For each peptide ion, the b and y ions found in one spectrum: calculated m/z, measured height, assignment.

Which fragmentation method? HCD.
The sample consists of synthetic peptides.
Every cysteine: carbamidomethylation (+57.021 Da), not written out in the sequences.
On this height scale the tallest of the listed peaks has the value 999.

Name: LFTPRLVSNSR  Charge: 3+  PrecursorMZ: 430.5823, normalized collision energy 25
261.160 [90] b2
338.193 [10] y6^2+
362.207 [10] b3
463.226 [30] y4
464.770 [250] y8^2+
515.294 [999] y9^2+
588.828 [629] y10^2+

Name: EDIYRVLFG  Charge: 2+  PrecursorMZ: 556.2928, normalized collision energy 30
223.108 [999] y2
245.077 [340] b2
591.361 [250] y5
677.325 [110] b5
754.425 [539] y6
776.394 [250] b6
867.509 [290] y7
889.478 [629] b7
982.536 [170] y8

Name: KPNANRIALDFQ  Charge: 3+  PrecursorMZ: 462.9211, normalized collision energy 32
147.076 [270] y1
226.155 [30] b2
294.145 [30] y2
341.193 [30] b6^2+
397.735 [30] b7^2+
433.254 [150] b8^2+
489.796 [100] b9^2+
547.309 [999] b10^2+
620.844 [100] b11^2+
794.463 [10] b7
1093.611 [40] b10

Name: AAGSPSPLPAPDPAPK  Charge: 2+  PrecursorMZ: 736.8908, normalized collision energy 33
143.081 [210] b2
147.113 [30] y1
200.103 [160] b3
244.166 [539] y2
287.135 [240] b4
315.203 [30] y3
384.188 [40] b5
396.716 [220] y8^2+
412.255 [999] y4
471.220 [60] b6
501.785 [100] y10^2+
527.282 [10] y5
545.301 [40] y11^2+
568.273 [10] b7
593.827 [150] y12^2+
624.335 [270] y6
637.343 [20] y13^2+
681.357 [70] b8
695.372 [60] y7
792.425 [949] y8
849.446 [20] b10
905.509 [50] y9
1002.562 [380] y10
1061.526 [30] b12
1089.594 [110] y11
1186.647 [320] y12
1229.616 [10] b14
1330.700 [20] y14